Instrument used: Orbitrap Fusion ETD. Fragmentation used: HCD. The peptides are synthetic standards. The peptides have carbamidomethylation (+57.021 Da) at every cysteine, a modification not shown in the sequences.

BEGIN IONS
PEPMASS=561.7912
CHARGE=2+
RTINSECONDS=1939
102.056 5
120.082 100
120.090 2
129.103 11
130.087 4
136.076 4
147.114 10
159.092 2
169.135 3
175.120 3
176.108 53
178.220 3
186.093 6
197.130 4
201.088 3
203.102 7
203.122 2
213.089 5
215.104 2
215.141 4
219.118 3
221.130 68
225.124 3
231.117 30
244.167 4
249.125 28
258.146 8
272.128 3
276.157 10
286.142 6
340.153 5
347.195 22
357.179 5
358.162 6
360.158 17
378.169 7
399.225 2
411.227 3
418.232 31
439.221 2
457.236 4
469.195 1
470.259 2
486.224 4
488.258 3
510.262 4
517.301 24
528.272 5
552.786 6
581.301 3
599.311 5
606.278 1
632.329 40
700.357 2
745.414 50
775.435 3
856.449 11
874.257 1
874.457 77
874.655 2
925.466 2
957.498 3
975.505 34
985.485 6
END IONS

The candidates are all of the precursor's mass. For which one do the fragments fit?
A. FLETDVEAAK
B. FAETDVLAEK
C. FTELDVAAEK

Answer: C
b and y ions that find a matching peak: 7 for A, 7 for B and 13 for C.

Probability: 0.99
Identified fragments:
* 102.056 = E immonium
* 120.082 = F immonium
* 129.103 = y1-H2O
* 130.087 = y1-NH3
* 147.114 = y1
* 201.088 = internal AE
* 215.104 = internal DV
* 221.130 = a2
* 231.117 = b2-H2O
* 249.125 = b2
* 258.146 = y2-H2O
* 272.128 = internal AAE
* 276.157 = y2
* 286.142 = internal DVA
* 340.153 = internal ELD-H2O
* 347.195 = y3
* 357.179 = internal DVAA
* 358.162 = internal ELD
* 360.158 = b3-H2O
* 378.169 = b3
* 399.225 = internal LDVA
* 418.232 = y4
* 457.236 = internal ELDV
* 488.258 = y9++
* 517.301 = y5
* 552.786 = precursor-H2O++
* 606.278 = b5
* 632.329 = y6
* 745.414 = y7
* 856.449 = y8-H2O
* 874.457 = y8
* 957.498 = y9-H2O
* 975.505 = y9